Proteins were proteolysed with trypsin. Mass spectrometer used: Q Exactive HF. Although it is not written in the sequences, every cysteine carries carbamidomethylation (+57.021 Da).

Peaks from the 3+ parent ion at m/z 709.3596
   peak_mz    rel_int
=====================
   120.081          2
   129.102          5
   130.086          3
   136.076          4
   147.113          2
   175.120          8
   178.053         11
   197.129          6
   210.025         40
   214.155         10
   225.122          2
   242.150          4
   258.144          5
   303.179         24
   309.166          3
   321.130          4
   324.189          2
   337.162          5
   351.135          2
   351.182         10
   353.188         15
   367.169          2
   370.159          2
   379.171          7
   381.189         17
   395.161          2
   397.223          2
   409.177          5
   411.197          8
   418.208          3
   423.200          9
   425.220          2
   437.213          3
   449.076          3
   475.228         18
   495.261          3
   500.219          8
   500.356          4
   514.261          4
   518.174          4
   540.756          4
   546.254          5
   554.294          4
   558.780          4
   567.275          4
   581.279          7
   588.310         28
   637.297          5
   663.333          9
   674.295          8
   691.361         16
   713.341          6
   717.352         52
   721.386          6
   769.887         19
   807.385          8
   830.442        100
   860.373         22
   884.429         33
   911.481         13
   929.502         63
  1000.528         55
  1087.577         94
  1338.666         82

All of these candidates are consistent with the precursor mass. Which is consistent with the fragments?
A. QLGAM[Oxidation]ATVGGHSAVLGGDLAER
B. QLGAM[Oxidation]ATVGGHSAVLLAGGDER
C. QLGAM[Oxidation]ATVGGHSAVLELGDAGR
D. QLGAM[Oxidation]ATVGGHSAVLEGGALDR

Choose C, QLGAM[Oxidation]ATVGGHSAVLELGDAGR.

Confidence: 0.99
What each peak is: y8 (830.442), y11 (1087.577), y14 (1338.666), y9 (929.502), y10 (1000.528), y7 (717.352), b10-H2O (884.429), y6 (588.310), y3 (303.179), b16^2+ (769.887), y5 (475.228), b4-NH3 (353.188), y9-H2O (911.481), a2 (214.155), b5-NH3 (500.219), y1 (175.120), int. TVG (258.144), b2 (242.150), y4 (418.208), b2-NH3 (225.122)